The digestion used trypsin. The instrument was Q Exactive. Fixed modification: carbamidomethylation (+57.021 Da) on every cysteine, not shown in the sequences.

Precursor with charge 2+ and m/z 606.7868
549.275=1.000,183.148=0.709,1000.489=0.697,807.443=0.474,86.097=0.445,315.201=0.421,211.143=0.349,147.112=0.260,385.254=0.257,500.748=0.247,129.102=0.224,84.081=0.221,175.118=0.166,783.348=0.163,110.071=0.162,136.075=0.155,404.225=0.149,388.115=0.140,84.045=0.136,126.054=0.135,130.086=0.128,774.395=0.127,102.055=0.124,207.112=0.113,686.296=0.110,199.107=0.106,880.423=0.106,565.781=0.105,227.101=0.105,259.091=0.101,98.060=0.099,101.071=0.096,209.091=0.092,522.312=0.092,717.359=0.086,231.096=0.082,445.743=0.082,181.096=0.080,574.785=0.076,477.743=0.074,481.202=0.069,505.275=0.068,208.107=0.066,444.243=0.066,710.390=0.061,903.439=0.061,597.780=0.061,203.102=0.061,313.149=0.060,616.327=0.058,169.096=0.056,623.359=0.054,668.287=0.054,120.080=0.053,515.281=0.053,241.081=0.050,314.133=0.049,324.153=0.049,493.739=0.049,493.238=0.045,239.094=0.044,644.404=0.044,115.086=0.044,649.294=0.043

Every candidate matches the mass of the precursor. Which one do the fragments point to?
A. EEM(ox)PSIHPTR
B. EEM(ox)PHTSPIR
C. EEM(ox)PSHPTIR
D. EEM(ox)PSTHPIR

D (EEM(ox)PSTHPIR). Count of matched b and y ions: 7 for A, 7 for B, 7 for C and 9 for D.

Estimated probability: 99%
Assigned peaks: 84.05 [immonium E-H2O], 86.10 [immonium L/I], 102.06 [a1], 110.07 [immonium H], 175.12 [y1], 231.10 [a2], 241.08 [b2-H2O], 259.09 [b2], 385.25 [y3], 388.12 [b3-H2O], 404.23 [y7²⁺], 445.74 [y8-CH4SO²⁺], 477.74 [y8²⁺], 522.31 [y4], 574.79 [parent-CH4SO²⁺], 597.78 [parent-H2O²⁺], 623.36 [y5], 710.39 [y6], 807.44 [y7]